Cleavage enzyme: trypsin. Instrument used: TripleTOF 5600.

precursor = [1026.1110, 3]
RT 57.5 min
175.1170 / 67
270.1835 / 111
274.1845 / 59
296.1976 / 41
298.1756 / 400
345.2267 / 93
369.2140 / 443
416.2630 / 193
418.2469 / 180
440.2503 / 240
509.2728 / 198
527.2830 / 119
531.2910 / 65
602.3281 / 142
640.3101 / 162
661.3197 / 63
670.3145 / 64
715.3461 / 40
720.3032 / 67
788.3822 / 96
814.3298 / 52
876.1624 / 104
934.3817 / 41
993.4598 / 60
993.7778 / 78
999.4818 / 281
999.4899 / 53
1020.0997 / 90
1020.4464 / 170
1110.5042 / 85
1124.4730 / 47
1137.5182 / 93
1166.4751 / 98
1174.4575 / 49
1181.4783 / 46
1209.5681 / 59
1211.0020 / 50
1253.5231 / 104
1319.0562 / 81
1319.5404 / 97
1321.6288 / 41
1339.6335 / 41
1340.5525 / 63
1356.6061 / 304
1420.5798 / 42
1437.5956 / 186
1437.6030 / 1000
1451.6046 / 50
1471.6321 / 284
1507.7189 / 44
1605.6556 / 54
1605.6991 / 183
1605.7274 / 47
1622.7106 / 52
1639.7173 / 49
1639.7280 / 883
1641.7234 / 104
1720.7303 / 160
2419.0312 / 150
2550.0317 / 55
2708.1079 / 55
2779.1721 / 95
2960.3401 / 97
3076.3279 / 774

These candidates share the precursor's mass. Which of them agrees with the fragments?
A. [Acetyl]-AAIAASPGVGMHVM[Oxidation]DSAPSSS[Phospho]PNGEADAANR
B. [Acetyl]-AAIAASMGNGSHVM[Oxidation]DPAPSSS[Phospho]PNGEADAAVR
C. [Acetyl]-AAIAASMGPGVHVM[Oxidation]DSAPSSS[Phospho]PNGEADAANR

B, i.e. [Acetyl]-AAIAASMGNGSHVM[Oxidation]DPAPSSS[Phospho]PNGEADAAVR. Matched ions (b and y): 11 for A, 33 for B and 13 for C.

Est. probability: 95%
Alternative assignments: [Acetyl]-AAIAASMGNGSHVM[Oxidation]DPAPSS[Phospho]SPNGEADAAVR 5%
Peak annotations (best match):
| m/z | ion |
|---|---|
| 1437.60 | y14 |
| 3076.33 | precursor |
| 369.21 | b4 |
| 298.18 | b3 |
| 1356.61 | b14 |
| 1471.63 | b15 |
| 999.48 | y10 |
| 440.25 | b5 |
| 509.27 | b6-H2O |
| 416.26 | y4 |
| 1605.70 | y16 |
| 1020.45 | precursor-NH3³⁺ |
| 640.31 | b7-H2O |
| 1720.73 | y17 |
| 2419.03 | y24 |
| 602.33 | y6 |
| 527.28 | b6 |
| 270.18 | a3 |
| 1253.52 | y12 |
| 1166.48 | y11 |
| 788.38 | y8 |
| 2779.17 | y28 |
| 345.23 | y3 |
| 1020.10 | precursor-H2O³⁺ |
| 1110.50 | b12 |
| 1319.06 | y26²⁺ |
| 175.12 | y1 |
| 531.29 | y5 |
| 670.31 | y14-H3PO4²⁺ |
| 1340.55 | y13 |
| 993.46 | precursor-H3PO4³⁺ |
| 274.18 | y2 |
| 1209.57 | b13 |
| 2708.11 | y27 |
| 2550.03 | y25 |
| 1622.71 | b17-NH3 |
| 1451.60 | b30²⁺ |
| 1639.72 | b17 |
| 1124.47 | y22²⁺ |
| 1181.48 | y23²⁺ |
| 1507.72 | y16-H3PO4 |
| 1420.58 | y14-NH3 |
| 934.38 | y18²⁺ |
| 1339.63 | y14-H3PO4 |
| 715.35 | b8 |